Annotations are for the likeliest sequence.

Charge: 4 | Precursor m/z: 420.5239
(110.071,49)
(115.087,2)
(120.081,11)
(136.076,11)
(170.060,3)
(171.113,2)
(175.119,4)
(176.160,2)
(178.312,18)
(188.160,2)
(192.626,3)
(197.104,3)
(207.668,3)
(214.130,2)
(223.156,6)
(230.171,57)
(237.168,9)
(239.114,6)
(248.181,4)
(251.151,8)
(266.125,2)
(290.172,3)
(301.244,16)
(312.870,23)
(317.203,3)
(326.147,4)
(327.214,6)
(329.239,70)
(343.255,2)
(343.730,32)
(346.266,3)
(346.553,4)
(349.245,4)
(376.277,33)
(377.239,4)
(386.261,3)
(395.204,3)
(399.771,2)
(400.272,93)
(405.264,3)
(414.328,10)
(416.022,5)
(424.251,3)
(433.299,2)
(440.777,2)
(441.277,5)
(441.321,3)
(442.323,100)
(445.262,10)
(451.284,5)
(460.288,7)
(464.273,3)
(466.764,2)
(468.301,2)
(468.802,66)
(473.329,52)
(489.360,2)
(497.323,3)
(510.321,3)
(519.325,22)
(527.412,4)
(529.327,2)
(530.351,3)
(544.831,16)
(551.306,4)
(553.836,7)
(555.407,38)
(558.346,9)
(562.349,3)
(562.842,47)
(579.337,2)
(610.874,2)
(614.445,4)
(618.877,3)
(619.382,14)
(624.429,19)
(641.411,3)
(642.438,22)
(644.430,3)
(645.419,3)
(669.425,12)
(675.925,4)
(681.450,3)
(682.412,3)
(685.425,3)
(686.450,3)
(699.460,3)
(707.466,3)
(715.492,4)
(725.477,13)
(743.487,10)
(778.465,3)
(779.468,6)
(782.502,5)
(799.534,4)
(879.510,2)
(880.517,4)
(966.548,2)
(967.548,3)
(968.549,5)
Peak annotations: y1 376.277, y2 473.329, y2 2+ 237.168, y4 686.450, y4 2+ 343.730, y5 799.534, y5 2+ 400.272, y6 2+ 468.802, y6 3+ 312.870, y7 2+ 519.325, y7 3+ 346.553, y8 2+ 562.842, y9 2+ 619.382, y10 2+ 675.925, b1 329.239, b2 442.323, b3 555.407, b4 642.438, b5 743.487, b6 2+ 440.777, b7 2+ 497.323, y4-NH3 669.425, y5-NH3 782.502, y6-NH3 2+ 460.288, y7-H2O 2+ 510.321, y8-H2O 2+ 553.836, y9-NH3 2+ 610.874, b4-H2O 624.429, b5-H2O 725.477, a1 301.244, a2 414.328, a3 527.412, a4 614.445, a5 715.492, parent-H2O 4+ 416.022, LG internal 171.113, GR internal 214.130, HL-CO internal 223.156, TH internal 239.114, HL internal 251.151, STH internal 326.147, LGR internal 327.214, HLGR internal 464.273, Imm-H 110.071, whole tag 230.171
Best match: [TMT6plex]-VILSTHLGRPK[TMT6plex] (confidence 0.99)
Chemical formula: C71[13C]8H137N19[15N]2O18
Error: +0.3 ppm
Observed mass: 1678.066 Da
Residues whose order the peaks leave open: G8-R9

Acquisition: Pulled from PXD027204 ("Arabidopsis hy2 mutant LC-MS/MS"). Species sampled: Arabidopsis thaliana. Recorded for this sample: strain: Col-4; material: seedlings; genotype: wild type; medium: half-strength Murashige and Skoog, 1% sucrose, agar; fraction: 5. The digest was prepared with trypsin. The fragmentation method was HCD, and the measurements were made on Orbitrap Fusion Lumos.